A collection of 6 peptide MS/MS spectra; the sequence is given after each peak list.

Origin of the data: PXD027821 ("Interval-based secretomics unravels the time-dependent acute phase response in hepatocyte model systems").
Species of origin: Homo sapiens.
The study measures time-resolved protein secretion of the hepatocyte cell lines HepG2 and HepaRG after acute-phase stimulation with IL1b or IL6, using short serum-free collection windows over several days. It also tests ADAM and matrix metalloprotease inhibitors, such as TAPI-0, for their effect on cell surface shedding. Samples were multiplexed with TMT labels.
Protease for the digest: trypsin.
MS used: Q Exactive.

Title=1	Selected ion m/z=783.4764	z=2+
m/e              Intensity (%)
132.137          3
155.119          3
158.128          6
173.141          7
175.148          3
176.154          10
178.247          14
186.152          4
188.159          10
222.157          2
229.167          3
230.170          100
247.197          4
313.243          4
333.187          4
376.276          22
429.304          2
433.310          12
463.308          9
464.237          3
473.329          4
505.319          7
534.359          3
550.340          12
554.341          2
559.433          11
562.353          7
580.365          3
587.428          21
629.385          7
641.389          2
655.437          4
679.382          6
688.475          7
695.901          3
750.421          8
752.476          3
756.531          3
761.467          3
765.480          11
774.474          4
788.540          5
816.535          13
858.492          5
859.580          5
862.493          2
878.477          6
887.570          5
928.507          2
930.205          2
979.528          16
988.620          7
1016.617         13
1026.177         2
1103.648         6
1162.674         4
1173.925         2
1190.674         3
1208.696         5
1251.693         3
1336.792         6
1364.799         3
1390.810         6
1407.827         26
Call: [TMT6plex]-K[TMT6plex]TQAESSK[TMT6plex] [almost certain, 99%]
Intensity explained: 55%
Backbone bonds with an ion: 7 of 7
Organism: Homo sapiens
Stretches of unproven order: none
Fragment assignments: 376.276: y1 +K[TMT6plex] | 463.308: y2 +S | 550.340: y3 +S | 679.382: y4 +E | 750.421: y5 +A | 878.477: y6 +Q | 979.528: y7 +T | 587.428: b1 +[TMT6plex]-K[TMT6plex] | 688.475: b2 +T | 816.535: b3 +Q | 887.570: b4 +A | 1016.617: b5 +E | 1103.648: b6 +S | 1190.674: b7 +S | 559.433: a1 | 788.540: a3 | 859.580: a4 | 988.620: a5 | 774.474: parent-H2O^2 | 230.170: cleaved tag

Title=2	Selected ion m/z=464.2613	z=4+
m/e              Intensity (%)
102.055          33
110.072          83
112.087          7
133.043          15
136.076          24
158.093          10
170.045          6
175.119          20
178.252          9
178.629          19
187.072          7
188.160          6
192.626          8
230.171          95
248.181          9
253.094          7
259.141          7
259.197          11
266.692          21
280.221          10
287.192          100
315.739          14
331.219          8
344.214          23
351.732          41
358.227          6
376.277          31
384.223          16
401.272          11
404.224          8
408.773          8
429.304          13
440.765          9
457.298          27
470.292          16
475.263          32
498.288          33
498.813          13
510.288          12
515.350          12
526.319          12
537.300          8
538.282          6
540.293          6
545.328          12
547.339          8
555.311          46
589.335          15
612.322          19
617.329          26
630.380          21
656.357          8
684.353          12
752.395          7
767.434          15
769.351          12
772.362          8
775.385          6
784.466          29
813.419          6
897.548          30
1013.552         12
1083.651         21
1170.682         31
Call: [TMT6plex]-GPNGESSVIHDRK[TMT6plex] [almost certain, 99%]
Intensity explained: 59%
Backbone bonds with an ion: 10 of 12
Organism: Homo sapiens
Stretches of unproven order: P2-N3, H10-D11
Fragment assignments: 376.277: y1 +K[TMT6plex] | 266.692: y2^2 +R | 784.466: y4 +HD | 897.548: y5 +I | 498.813: y6^2 +V | 1083.651: y7 +S | 1170.682: y8 +S | 287.192: b1 +[TMT6plex]-G | 498.288: b3 +PN | 555.311: b4 +G | 684.353: b5 +E | 515.350: y2-NH3 | 630.380: y3-NH3 | 767.434: y4-NH3 | 384.223: y4-NH3^2 | 440.765: y5-NH3^2 | 537.300: b4-H2O | 538.282: b4-NH3 | 259.197: a1 | 470.292: a3 | 656.357: a5 | 187.072: int(GE) | 253.094: int(HD) | 102.055: immonium E | 110.072: immonium H | 112.087: immonium R-NH3 | 230.171: cleaved tag

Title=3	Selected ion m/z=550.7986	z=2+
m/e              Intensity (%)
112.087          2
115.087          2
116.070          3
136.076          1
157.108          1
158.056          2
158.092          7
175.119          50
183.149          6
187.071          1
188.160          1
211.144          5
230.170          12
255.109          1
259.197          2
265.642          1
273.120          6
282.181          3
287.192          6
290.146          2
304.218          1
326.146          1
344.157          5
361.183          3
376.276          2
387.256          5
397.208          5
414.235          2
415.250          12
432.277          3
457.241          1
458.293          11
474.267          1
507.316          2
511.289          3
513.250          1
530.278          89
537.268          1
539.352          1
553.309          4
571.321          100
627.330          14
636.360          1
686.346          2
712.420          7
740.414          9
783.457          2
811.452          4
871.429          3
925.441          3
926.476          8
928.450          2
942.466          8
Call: [TMT6plex]-GQDPLADR [almost certain, 99%]
Intensity explained: 87%
Backbone bonds with an ion: 7 of 7
Organism: Homo sapiens
Stretches of unproven order: none
Fragment assignments: 175.119: y1 +R | 290.146: y2 +D | 361.183: y3 +A | 474.267: y4 +L | 571.321: y5 +P | 686.346: y6 +D | 287.192: b1 +[TMT6plex]-G | 415.250: b2 +Q | 530.278: b3 +D | 627.330: b4 +P | 740.414: b5 +L | 811.452: b6 +A | 926.476: b7 +D | 157.108: y1-H2O | 158.092: y1-NH3 | 273.120: y2-NH3 | 344.157: y3-NH3 | 457.241: y4-NH3 | 553.309: y5-H2O | 513.250: b3-NH3 | 259.197: a1 | 387.256: a2 | 712.420: a5 | 783.457: a6 | 183.149: int(PL-CO) | 187.071: int(AD) | 211.144: int(PL) | 282.181: int(PLA) | 397.208: int(DPLA) | 112.087: immonium R-NH3 | 230.170: cleaved tag

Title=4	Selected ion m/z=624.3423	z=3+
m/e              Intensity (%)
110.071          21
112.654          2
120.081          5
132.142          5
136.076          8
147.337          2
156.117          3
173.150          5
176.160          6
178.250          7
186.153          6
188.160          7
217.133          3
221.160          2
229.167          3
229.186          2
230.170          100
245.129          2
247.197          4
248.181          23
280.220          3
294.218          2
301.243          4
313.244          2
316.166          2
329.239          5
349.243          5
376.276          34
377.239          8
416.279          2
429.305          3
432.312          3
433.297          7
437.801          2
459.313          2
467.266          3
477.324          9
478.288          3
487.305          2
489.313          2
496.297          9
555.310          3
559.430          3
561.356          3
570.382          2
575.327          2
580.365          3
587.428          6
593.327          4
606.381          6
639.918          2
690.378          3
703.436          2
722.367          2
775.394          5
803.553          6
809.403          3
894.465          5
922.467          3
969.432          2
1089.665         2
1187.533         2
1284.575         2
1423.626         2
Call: [TMT6plex]-K[TMT6plex]PFAC[Carbamidomethyl]SEC[Carbamidomethyl]GK[TMT6plex] [almost certain, 99%]
Intensity explained: 45%
Backbone bonds with an ion: 9 of 9
Organism: Homo sapiens
Stretches of unproven order: none
Fragment assignments: 376.276: y1 +K[TMT6plex] | 433.297: y2 +G | 593.327: y3 +C[Carbamidomethyl] | 722.367: y4 +E | 809.403: y5 +S | 969.432: y6 +C[Carbamidomethyl] | 1187.533: y8 +FA | 587.428: b1 +[TMT6plex]-K[TMT6plex] | 294.218: b1^2 | 416.279: b3^2 +PF | 575.327: b6^2 +AC[Carbamidomethyl]S | 559.430: a1 | 803.553: a3 | 316.166: int(PFA) | 120.081: immonium F | 230.170: cleaved tag

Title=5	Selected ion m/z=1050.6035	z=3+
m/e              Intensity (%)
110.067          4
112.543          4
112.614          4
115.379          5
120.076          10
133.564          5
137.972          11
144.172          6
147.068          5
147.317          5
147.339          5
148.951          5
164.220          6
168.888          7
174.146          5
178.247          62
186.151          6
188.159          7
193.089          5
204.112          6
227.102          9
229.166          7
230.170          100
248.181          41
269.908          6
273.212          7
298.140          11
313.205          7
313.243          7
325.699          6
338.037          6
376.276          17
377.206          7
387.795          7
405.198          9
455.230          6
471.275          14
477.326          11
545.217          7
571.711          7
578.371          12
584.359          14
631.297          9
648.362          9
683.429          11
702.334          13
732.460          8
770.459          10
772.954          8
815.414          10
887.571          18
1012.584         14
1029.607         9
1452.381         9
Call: [TMT6plex]-M[Oxidation]GTLVSLEPSSVASDVSK[TMT6plex]PVLTTK[TMT6plex] [highly likely, 90%]
Intensity explained: 38%
Backbone bonds with an ion: 6 of 23
Organism: Homo sapiens
Stretches of unproven order: G2-L4, V5-K18, P19-L21
Fragment assignments: 376.276: y1 +K[TMT6plex] | 477.326: y2 +T | 578.371: y3 +T | 887.571: y6 +PVL | 377.206: b1 +[TMT6plex]-M[Oxidation] | 648.362: b4 +GTL | 471.275: b3-CH4SO | 584.359: b4-CH4SO | 683.429: b5-CH4SO | 770.459: b6-CH4SO | 1012.584: b8-CH4SO | 230.170: cleaved tag

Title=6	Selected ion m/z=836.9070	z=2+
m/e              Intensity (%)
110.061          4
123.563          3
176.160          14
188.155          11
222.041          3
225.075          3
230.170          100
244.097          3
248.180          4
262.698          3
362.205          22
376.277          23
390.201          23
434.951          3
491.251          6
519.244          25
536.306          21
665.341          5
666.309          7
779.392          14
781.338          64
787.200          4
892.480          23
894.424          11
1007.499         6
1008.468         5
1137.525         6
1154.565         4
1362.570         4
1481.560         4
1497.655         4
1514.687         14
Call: [TMT6plex]-C[Carbamidomethyl]EFDINEC[Carbamidomethyl]K[TMT6plex] [almost certain, 99%]
Intensity explained: 82%
Backbone bonds with an ion: 8 of 8
Organism: Homo sapiens
Stretches of unproven order: none
Fragment assignments: 376.277: y1 +K[TMT6plex] | 536.306: y2 +C[Carbamidomethyl] | 665.341: y3 +E | 779.392: y4 +N | 892.480: y5 +I | 1007.499: y6 +D | 1154.565: y7 +F | 390.201: b1 +[TMT6plex]-C[Carbamidomethyl] | 519.244: b2 +E | 666.309: b3 +F | 781.338: b4 +D | 894.424: b5 +I | 1008.468: b6 +N | 1137.525: b7 +E | 362.205: a1 | 491.251: a2 | 230.170: cleaved tag